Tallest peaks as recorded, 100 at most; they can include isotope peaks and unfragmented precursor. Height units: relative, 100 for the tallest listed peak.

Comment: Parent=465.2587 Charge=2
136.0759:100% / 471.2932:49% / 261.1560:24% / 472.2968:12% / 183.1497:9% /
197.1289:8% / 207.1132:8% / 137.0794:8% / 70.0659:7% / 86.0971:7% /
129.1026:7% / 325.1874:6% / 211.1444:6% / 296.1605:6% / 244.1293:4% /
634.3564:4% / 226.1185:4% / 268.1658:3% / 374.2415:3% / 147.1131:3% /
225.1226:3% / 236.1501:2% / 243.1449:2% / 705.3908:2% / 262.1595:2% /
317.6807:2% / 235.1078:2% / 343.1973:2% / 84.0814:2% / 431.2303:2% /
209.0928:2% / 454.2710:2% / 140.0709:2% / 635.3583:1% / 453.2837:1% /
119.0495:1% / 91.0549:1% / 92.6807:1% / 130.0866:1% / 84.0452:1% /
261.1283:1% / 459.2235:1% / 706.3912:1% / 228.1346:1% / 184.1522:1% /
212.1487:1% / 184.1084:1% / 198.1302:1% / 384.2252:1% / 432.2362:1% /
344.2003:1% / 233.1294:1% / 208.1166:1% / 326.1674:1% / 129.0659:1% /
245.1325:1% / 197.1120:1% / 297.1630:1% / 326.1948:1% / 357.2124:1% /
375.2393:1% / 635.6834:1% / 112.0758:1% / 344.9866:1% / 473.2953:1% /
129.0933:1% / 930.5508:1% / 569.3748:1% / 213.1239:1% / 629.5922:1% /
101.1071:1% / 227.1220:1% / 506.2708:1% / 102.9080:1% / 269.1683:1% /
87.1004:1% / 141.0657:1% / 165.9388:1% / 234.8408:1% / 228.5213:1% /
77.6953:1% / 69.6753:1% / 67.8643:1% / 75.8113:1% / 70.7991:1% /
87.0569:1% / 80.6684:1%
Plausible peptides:
1) [Gln->pyro-Glu]-QLAYPINK: secure
Modified residues: cyclisation to pyroglutamate on the N-terminus | Formula: C44H68N10O12 | Precursor error: +1.1 ppm | Share of listed intensity explained: 93% | Bond coverage: 6 of 7 | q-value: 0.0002 | Neutral mass: 928.503 Da
What each peak is: 70.0659 = imm P; 84.0452 = a1; 84.0814 = imm K-NH3; 86.0971 = imm L/I; 87.0569 = imm N; 87.1004 = imm L/I iso1; 101.1071 = imm K; 129.1026 = y1-H2O; 130.0866 = y1-NH3; 136.0759 = imm Y; 137.0794 = imm Y iso1; 147.1131 = y1; 183.1497 = internal-PI-CO; 184.1522 = internal-PI-CO iso1; 197.1289 = a2; 198.1302 = a2 iso1; 207.1132 = b2-H2O; 208.1166 = b2-H2O iso1; 211.1444 = internal-PI; 212.1487 = internal-PI iso1; 225.1226 = b2; 228.1346 = internal-IN; 235.1078 = internal-AY; 236.1501 = y4^2; 243.1449 = y2-H2O; 244.1293 = y2-NH3; 245.1325 = y2-NH3 iso1; 261.1560 = y2; 262.1595 = y2 iso1; 268.1658 = a3; 269.1683 = a3 iso1; 296.1605 = b3; 297.1630 = b3 iso1; 317.6807 = y5^2; 325.1874 = internal-PIN; 357.2124 = y3-NH3; 374.2415 = y3; 431.2303 = a4; 432.2362 = a4 iso1; 453.2837 = y4-H2O; 454.2710 = y4-NH3; 459.2235 = b4; 471.2932 = y4; 472.2968 = y4 iso1; 473.2953 = y4 iso2; 634.3564 = y5; 635.3583 = y5 iso1; 705.3908 = y6; 706.3912 = y6 iso1

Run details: Proteins were digested with trypsin. Fragmentation technique: HCD.